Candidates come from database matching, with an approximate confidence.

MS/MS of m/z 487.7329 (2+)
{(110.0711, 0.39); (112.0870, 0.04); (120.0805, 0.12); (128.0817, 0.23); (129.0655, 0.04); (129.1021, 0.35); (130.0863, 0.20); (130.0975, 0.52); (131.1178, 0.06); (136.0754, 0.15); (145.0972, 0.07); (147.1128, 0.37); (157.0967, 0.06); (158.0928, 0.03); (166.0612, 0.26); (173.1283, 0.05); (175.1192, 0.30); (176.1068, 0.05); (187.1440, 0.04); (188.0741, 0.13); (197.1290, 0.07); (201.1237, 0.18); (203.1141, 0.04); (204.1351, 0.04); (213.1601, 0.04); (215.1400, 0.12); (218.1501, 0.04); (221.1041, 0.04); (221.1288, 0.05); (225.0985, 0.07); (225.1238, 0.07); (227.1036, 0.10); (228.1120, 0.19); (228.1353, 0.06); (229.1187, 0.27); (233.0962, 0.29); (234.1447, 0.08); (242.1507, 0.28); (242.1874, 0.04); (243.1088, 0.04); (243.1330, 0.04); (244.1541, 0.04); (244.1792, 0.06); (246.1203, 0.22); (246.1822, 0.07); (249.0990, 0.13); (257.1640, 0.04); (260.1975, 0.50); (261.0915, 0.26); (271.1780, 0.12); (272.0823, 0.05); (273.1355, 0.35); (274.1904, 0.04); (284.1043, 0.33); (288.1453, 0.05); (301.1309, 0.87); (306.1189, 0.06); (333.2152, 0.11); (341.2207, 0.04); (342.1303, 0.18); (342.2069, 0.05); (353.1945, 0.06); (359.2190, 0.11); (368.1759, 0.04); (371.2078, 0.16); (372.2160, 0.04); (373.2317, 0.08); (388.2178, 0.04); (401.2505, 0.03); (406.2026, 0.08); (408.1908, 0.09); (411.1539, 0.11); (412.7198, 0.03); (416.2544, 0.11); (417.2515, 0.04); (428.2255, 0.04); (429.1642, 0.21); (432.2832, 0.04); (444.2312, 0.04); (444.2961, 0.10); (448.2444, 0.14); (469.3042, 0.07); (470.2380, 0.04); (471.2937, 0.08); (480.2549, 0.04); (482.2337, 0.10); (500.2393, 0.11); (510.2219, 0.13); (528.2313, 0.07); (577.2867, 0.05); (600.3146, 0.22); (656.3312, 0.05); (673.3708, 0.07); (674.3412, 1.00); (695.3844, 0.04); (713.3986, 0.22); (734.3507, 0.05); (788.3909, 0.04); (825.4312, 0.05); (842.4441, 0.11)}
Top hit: YHPEDSVK
How sure: confident, 99%
Modified residues: none | Formula: C43H63N11O15 | Monoisotopic mass: 973.4505 Da | Explained intensity: 35% | Bonds covered: 7 of 7 | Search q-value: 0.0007 | Organism: Drosophila melanogaster | Precursor neutral mass: 973.451 Da
Assigned peaks: 110.0711 = Imm-H; 129.1021 = y1-H2O; 130.0863 = y1-NH3; 136.0754 = Imm-Y; 147.1128 = y1; 246.1822 = y2; 273.1355 = a2; 301.1309 = b2; 333.2152 = y3; 342.1303 = internal-PED; 406.2026 = y7²⁺; 429.1642 = internal-PEDS; 448.2444 = y4; 528.2313 = internal-PEDSV; 577.2867 = y5; 656.3312 = y6-H2O; 674.3412 = y6

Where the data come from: The sample analysed here came from Drosophila melanogaster. S2 cells transfected with HA- or Flag-tagged Gox; RIPA lysis; immunoprecipitation with antibody magnetic beads; digestion; nanoLC C18 with LTQ-Orbitrap Velos Pro (CID, experiment 1) or Orbitrap Eclipse with Aurora column (HCD, experiments 2-3), data-dependent. The sample: strain: Schneider 2 (S2) cells; material: cultured cells; medium: Sf-900II serum-free medium. Digestion: trypsin.